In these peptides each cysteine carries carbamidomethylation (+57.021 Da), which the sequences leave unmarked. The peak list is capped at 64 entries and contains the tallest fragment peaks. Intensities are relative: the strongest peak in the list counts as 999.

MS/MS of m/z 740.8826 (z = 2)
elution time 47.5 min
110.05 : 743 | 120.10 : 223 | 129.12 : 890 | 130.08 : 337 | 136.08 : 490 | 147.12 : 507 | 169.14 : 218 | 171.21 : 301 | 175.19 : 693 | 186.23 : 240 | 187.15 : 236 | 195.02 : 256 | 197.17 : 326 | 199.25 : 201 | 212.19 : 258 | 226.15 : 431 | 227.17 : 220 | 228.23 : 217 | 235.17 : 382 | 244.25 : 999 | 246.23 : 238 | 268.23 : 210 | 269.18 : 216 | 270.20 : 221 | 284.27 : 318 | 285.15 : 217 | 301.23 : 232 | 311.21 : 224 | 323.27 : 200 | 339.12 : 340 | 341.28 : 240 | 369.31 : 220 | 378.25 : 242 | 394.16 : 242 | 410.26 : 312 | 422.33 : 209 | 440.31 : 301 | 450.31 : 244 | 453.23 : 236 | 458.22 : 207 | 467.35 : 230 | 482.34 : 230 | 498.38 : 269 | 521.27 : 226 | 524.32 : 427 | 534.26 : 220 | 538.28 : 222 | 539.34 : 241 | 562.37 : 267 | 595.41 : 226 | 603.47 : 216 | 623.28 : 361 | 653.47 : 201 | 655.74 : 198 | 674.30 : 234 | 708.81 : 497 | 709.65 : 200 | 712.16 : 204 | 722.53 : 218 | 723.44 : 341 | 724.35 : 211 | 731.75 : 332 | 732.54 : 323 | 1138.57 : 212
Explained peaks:
129.12	y1-18
147.12	y1
195.02	b2
226.15	y2-18
244.25	y2
323.27	b3
394.16	a4
422.33	b4
453.23	y5-18
521.27	b5
731.75	parent-18^2
1138.57	b11
Top candidate: HGQVVDM(+15.99)LNGAVPK
Confidence: 99%
Modifications: oxidation on M7
Chemical formula: C63H105N19O20S
Calculated mass: 1479.7504 Da
Precursor error: +0.2 ppm
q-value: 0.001
Measured neutral mass: 1479.751 Da

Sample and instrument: The sample was sourced from Salmonella phage SPN3US. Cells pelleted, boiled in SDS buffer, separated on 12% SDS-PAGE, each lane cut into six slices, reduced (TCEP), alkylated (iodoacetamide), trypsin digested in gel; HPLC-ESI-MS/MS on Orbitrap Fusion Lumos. Enzymatic digestion was performed using trypsin. The mass spectrometer used for acquisition was Orbitrap Fusion Lumos. MS2 resolution: low (0.5 m/z tolerance).